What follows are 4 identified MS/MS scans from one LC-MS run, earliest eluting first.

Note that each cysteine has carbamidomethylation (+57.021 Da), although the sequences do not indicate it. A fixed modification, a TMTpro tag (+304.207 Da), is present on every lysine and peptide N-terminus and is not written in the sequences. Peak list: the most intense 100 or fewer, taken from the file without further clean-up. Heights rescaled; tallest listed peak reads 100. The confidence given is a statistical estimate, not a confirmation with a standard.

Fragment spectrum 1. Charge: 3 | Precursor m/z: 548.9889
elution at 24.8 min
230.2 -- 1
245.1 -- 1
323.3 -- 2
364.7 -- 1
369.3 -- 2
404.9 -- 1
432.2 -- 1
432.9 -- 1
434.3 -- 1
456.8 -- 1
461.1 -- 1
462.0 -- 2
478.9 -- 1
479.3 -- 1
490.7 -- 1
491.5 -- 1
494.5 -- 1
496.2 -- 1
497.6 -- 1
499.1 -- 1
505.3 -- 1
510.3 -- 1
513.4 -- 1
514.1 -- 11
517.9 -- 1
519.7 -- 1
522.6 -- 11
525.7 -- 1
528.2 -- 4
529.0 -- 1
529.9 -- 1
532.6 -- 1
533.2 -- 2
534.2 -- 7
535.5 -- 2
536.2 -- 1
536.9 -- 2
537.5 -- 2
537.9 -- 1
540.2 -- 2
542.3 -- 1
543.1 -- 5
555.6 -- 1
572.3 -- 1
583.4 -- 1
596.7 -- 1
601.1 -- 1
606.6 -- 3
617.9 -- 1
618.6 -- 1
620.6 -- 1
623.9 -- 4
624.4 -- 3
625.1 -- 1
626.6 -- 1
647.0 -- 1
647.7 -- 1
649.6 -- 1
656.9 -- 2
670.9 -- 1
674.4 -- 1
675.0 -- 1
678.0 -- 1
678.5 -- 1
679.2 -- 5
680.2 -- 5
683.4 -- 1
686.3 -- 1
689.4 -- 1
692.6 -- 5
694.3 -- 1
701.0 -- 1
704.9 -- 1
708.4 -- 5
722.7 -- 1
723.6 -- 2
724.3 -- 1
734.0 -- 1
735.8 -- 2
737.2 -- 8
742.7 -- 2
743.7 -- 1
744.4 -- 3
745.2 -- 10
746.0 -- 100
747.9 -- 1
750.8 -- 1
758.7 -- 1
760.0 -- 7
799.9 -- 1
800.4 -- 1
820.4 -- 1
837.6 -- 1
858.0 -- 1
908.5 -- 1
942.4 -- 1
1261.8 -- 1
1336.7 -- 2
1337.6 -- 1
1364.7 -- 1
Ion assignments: 737.2 [b1 +K]; 606.6 [b6^2+]; 692.6 [b8^2+ +TA]; 735.8 [b9^2+ +S]; 543.1 [prec-H2O^3+]
Likeliest peptide: KANSTTTASR [high]
Bond coverage: 4 of 9
Organism: Mus musculus
Residues the ladder does not order: A2-T6, T7-A8

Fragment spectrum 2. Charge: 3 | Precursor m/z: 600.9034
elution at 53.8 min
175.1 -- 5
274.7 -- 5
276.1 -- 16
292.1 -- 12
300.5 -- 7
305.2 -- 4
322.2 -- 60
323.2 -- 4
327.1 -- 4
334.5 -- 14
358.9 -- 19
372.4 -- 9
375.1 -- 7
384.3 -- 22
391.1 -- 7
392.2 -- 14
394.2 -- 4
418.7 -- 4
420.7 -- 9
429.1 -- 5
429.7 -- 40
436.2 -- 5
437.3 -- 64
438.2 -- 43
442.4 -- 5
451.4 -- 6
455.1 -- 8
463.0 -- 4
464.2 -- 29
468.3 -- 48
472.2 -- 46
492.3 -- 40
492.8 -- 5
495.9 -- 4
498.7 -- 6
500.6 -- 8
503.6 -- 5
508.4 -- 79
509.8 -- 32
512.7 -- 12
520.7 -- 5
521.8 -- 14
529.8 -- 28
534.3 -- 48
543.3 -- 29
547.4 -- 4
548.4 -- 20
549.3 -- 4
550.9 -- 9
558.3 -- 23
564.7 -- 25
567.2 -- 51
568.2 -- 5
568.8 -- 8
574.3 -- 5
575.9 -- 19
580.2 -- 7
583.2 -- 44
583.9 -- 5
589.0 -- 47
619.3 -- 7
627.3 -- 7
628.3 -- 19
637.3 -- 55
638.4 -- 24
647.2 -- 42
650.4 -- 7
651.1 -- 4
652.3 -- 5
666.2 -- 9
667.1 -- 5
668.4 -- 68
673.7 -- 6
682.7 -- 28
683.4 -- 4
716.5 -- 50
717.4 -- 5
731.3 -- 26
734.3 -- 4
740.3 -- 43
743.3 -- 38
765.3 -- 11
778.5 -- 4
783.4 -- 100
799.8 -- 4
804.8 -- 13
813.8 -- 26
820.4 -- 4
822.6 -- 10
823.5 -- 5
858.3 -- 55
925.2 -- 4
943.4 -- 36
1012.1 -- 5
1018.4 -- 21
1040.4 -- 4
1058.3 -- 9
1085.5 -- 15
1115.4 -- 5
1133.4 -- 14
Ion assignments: 175.1 [y1 +R]; 322.2 [y2 +F]; 437.3 [y3 +D]; 508.4 [y4 +A]; 668.4 [y5 +C]; 334.5 [y5^2+]; 783.4 [y6 +D]; 392.2 [y6^2+]; 943.4 [y7 +C]; 472.2 [y7^2+]; 1058.3 [y8 +D]; 529.8 [y8^2+]; 468.3 [b1 +Y]; 583.2 [b2 +D]; 743.3 [b3 +C]; 372.4 [b3^2+]; 858.3 [b4 +D]; 1018.4 [b5 +C]; 509.8 [b5^2+]; 1133.4 [b6 +D]; 567.2 [b6^2+]; 647.2 [b7^2+ +C]; 682.7 [b8^2+ +A]; 740.3 [b9^2+ +D]; 813.8 [b10^2+ +F]; 305.2 [y2-NH3]; 765.3 [y6-H2O]; 1040.4 [y8-H2O]; 558.3 [b6-H2O^2+]; 731.3 [b9-H2O^2+]; 804.8 [b10-H2O^2+]
Likeliest peptide: YDCDCDCADFR [very high]
Bond coverage: 10 of 10
Organism: Mus musculus
Residues the ladder does not order: none

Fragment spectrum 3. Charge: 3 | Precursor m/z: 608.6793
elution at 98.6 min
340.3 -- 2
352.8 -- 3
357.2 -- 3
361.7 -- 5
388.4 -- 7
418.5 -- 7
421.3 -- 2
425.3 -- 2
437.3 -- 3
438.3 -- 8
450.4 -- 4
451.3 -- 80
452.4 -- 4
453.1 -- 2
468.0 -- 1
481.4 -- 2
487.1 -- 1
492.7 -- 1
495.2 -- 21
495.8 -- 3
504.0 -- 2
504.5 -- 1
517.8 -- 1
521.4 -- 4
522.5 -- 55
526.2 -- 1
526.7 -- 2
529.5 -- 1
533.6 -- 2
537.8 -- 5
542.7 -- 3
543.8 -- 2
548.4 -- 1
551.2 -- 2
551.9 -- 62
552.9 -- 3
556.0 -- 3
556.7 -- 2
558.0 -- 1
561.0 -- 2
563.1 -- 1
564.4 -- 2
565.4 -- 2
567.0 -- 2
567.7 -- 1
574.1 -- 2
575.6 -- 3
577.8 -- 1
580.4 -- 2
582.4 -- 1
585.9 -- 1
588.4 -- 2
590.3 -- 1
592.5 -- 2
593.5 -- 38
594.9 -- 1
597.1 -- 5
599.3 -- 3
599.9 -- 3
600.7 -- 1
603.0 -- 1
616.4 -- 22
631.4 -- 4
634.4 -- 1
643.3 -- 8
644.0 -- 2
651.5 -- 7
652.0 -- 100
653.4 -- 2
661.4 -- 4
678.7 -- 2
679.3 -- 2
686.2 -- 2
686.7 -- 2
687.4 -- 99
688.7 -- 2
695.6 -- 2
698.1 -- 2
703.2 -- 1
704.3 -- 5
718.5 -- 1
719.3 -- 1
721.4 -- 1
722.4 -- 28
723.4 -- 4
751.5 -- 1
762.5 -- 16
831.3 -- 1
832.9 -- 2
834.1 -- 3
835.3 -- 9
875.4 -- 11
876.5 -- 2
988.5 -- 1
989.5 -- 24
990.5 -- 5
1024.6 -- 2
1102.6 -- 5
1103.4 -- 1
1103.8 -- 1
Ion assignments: 451.3 [y1 +K]; 522.5 [y2 +A]; 593.5 [y3 +A]; 722.4 [y4 +E]; 835.3 [y5 +I]; 418.5 [y5^2+]; 631.4 [b2 +YY]; 762.5 [b3 +M]; 875.4 [b4 +L]; 438.3 [b4^2+]; 989.5 [b5 +N]; 495.2 [b5^2+]; 1102.6 [b6 +I]; 551.9 [b6^2+]; 616.4 [b7^2+ +E]; 652.0 [b8^2+ +A]; 687.4 [b9^2+ +A]; 452.4 [y1 isotope]; 723.4 [y4 isotope]; 876.5 [b4 isotope]; 990.5 [b5 isotope]
Likeliest peptide: YYMLNIEAAK [very high]
Bond coverage: 8 of 9
Organism: Mus musculus
Residues the ladder does not order: Y1-Y2

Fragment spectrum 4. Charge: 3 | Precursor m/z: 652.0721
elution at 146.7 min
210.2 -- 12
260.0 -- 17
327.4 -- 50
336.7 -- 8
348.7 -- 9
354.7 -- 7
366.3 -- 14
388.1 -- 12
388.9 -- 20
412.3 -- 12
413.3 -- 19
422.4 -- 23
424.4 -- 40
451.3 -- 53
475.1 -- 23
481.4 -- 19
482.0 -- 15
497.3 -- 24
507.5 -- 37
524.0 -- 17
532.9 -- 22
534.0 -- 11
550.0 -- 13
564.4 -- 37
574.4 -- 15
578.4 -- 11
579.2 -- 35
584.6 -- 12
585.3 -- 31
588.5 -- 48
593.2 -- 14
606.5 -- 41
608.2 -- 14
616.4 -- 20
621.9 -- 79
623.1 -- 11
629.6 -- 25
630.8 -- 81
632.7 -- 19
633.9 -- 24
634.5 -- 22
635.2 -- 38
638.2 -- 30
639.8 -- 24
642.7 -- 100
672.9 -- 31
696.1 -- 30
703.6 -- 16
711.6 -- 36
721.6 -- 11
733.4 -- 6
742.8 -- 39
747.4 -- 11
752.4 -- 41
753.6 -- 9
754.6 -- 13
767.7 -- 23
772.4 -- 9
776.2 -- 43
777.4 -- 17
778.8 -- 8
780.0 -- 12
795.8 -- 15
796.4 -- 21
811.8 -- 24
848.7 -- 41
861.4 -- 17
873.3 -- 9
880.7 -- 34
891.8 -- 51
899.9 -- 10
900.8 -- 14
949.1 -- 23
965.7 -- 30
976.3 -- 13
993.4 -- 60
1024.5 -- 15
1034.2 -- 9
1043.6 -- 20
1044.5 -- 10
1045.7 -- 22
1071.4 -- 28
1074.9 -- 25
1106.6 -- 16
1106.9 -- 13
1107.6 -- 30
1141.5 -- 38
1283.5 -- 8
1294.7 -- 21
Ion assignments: 451.3 [y1 +K]; 564.4 [y2 +I]; 711.6 [y3 +F]; 848.7 [y4 +H]; 481.4 [y5^2+ +L]; 1074.9 [y6 +L]; 880.7 [b5]; 497.3 [b6^2+ +L]; 1106.6 [b7 +L]; 696.1 [b9^2+ +HF]; 634.5 [b3-H2O]; 424.4 [a1]; 752.4 [b10^2+ or y10^2+]
Likeliest peptide: FVTDLLLHFIK [very high]
Bond coverage: 6 of 10
Organism: Mus musculus
Residues the ladder does not order: F1-L5

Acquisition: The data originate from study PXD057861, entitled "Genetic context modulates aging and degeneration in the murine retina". The biological source of the sample is Mus musculus. The protease here was trypsin. The mass spectrometer used was Orbitrap Eclipse, with CID as the fragmentation method. Low-resolution MS/MS; allow 0.5 m/z on fragment masses.